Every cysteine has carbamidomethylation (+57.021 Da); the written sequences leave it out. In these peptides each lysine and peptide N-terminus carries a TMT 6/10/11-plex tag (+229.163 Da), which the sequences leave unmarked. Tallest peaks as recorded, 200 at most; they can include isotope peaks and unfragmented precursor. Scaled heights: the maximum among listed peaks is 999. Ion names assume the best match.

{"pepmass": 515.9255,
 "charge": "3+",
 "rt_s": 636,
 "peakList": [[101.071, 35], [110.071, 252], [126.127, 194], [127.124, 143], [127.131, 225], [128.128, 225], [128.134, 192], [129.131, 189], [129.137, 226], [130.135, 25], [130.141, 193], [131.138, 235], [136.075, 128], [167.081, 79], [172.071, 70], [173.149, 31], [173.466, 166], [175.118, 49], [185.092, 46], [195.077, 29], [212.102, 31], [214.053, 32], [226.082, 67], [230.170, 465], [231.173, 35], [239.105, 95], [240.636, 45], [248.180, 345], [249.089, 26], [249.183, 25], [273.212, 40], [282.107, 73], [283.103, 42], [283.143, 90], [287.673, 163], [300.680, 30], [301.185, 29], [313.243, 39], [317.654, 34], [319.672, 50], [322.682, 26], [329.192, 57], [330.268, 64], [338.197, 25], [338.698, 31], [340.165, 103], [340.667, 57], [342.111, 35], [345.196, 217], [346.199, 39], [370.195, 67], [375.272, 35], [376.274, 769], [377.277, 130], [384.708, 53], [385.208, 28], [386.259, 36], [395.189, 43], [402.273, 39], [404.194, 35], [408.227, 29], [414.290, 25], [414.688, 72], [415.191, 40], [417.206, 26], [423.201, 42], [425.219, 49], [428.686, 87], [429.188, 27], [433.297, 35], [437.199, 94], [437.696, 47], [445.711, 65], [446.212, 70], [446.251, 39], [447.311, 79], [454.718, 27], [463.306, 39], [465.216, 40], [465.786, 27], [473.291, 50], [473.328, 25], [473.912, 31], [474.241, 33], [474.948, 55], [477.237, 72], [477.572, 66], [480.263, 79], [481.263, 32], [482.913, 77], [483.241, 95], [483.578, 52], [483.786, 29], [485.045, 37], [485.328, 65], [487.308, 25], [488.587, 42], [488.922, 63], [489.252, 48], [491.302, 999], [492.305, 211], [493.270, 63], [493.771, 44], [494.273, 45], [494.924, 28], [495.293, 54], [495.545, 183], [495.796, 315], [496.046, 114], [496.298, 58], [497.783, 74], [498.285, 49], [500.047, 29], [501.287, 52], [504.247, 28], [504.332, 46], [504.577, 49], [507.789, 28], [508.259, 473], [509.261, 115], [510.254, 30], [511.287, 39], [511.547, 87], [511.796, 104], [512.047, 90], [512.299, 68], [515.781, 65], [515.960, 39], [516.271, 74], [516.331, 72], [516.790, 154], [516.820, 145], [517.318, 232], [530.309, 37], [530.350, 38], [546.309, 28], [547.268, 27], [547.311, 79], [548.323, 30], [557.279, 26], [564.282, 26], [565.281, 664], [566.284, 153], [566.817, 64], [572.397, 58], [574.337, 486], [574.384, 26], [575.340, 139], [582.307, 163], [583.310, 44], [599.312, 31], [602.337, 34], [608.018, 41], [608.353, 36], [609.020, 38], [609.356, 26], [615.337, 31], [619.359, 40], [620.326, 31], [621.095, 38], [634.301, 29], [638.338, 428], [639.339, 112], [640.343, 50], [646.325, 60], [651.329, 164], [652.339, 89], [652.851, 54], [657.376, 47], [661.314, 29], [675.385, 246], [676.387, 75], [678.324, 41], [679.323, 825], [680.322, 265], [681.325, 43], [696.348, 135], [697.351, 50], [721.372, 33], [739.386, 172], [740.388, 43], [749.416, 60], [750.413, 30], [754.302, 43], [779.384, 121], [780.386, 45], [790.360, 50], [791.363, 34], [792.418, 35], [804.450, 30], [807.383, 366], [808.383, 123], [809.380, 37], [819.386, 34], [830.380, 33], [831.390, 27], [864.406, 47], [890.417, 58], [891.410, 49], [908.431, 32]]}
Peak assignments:
491.302	y2
679.323	b4
376.274	y1
565.281	b3
574.337	y3-CH4SO
508.259	b2
230.170	cleaved tag
638.338	y3
807.383	b5
680.322	b4 isotope
675.385	y4-CH4SO
131.138	tag reporter
129.137	tag reporter
128.128	tag reporter
127.131	tag reporter
345.196	b1
492.305	y2 isotope
126.127	tag reporter
130.141	tag reporter
128.134	tag reporter
129.131	tag reporter
739.386	y4
651.329	a4
287.673	y3-CH4SO++
566.284	b3 isotope
127.124	tag reporter
575.340	y3-CH4SO isotope
377.277	y1 isotope
136.075	imm(Y)
808.383	b5 isotope
779.384	a5
509.261	b2 isotope
639.339	y3 isotope
480.263	a2
676.387	y4-CH4SO isotope
172.071	int GN
370.195	y4++
890.417	b6-H2O
319.672	y3++
640.343	y3 2nd isotope
790.360	b5-NH3
473.291	y2-H2O
425.219	y5-H2O++
780.386	a5 isotope
740.388	y4 isotope
681.325	b4 2nd isotope
346.199	b1 isotope
809.380	b5 2nd isotope
231.173	cleaved tag isotope
101.071	imm(Q)
791.363	b5-NH3 isotope
721.372	y4-H2O
481.263	a2 isotope
908.431	b6
620.326	y3-H2O
510.254	precursor-NH3+++
661.314	b4-H2O
547.268	b3-H2O
249.089	int TM(+15.99)
130.135	tag reporter
338.197	y4-CH4SO++
Ranked matches:
  DYGNQTM(+15.99)DK - 99%
PTMs: oxidation on M7
Monoisotopic mass: 1544.7547 Da
Matched intensity: 57%
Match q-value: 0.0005
Source protein: Chorismate synthase (CTHT_0015480, G0S202)
Taxon: Chaetomium thermophilum

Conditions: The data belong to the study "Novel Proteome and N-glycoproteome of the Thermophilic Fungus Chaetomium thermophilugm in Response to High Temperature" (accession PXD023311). Species of origin: Thermochaetoides thermophila. Sample conditions: strain: CGMCC 3.17990; material: mycelium; medium: CCM medium; time: 3 days growth; temperature: 30, 50 and 55 °C mixed in one TMT set; fraction: 5. Enzymatic digestion was performed using trypsin. The peptide ions were fragmented by HCD; the mass spectrometer was Q Exactive Plus.